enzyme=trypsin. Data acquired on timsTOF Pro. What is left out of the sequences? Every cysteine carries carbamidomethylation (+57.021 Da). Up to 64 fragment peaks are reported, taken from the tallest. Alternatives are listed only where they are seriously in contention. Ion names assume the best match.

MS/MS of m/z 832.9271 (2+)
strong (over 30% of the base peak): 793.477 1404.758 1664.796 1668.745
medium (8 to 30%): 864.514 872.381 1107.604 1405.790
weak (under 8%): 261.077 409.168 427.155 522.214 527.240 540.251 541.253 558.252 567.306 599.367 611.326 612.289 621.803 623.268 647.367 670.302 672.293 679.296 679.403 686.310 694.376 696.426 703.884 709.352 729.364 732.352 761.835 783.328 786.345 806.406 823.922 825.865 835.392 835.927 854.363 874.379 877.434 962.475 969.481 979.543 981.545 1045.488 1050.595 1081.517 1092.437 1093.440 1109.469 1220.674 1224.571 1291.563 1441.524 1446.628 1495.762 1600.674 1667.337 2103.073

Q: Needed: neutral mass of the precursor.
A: Take the m/z, subtract 1.00728, multiply what remains by 2, and you get 1663.840 Da.

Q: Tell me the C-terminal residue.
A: K (lysine).

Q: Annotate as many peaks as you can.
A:
- y14, 1404.758
- y7, 793.477
- y11, 1107.604
- y8, 864.514
- b9, 872.381
- y9, 979.543
- b9-H2O, 854.363
- y6, 696.426
- b5, 558.252
- b7, 686.310
- b8-H2O, 783.328
- y10, 1050.595
- prec-H2O(2+), 823.922
- y5, 599.367
- y12, 1220.674
- y14-NH3(2+), 694.376
- y6-NH3, 679.403
- b4-H2O, 427.155
- b5-H2O, 540.251

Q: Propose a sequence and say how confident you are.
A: EMPSLGADAPPPELIK (prob. 0.99)

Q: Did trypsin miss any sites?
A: There are none.

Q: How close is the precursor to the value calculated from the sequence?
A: That is an error of -5.7 ppm, since the calculated m/z is 832.9318.

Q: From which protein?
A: Succinate dehydrogenase assembly factor 2, mitochondrial (PDIGIT_LOCUS6094, A0A9W4UCX0), residues 71 to 86.

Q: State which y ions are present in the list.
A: y5, y6, y7, y8, y9, y10, y11, y12 and y14.